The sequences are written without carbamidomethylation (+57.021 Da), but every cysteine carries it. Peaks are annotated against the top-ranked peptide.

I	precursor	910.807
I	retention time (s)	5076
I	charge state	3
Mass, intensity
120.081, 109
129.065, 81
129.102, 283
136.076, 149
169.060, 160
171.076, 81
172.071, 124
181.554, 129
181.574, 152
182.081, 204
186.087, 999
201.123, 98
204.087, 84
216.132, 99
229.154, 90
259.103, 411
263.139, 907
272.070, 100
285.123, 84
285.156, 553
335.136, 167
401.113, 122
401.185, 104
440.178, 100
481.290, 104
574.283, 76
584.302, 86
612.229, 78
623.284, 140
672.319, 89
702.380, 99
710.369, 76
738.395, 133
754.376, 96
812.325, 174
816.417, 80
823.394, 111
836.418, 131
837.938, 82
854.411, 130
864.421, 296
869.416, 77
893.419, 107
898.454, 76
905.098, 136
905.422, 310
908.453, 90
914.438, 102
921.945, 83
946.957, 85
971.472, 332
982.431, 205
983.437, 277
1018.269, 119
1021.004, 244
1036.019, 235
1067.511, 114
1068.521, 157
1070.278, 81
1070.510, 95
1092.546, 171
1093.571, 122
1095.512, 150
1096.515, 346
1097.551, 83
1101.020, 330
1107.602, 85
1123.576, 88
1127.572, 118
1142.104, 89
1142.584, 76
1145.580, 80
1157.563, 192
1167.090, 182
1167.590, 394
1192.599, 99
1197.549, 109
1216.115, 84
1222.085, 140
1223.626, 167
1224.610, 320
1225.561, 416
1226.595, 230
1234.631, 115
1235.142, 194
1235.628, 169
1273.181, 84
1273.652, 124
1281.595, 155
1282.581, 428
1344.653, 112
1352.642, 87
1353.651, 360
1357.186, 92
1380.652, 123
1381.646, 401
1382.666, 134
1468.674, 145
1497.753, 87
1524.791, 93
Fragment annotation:
263.139 → y2
836.418 → y8
1123.576 → y20^2+
1167.090 → y21^2+
1223.626 → y22^2+
1273.181 → y23^2+
186.087 → b2
285.156 → b3
898.454 → b9
1524.791 → b14
1234.631 → b23^2+
908.453 → y16-NH3^2+
169.060 → b2-NH3
754.376 → b14-NH3^2+
120.081 → immonium F
1167.590 → y21^2+ isotope
1235.142 → b23^2+ isotope
Proposed peptide: GQVISGQEVVREIENQKTDAASKPF
P(correct): 90%
Mods: none; Molecular formula: C117H192N34O41; Cleavages seen: 8 of 24; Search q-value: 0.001; Organism: Homo sapiens; Residues the ladder does not order: G1-Q2, G6-V9, V10-E14, N15-K17, T18-K23, P24-F25

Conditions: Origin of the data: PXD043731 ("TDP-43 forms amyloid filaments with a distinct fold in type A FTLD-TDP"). This sample is of Homo sapiens origin. The sample was digested using chymotrypsin. MS instrument: Orbitrap Eclipse | fragmentation: HCD.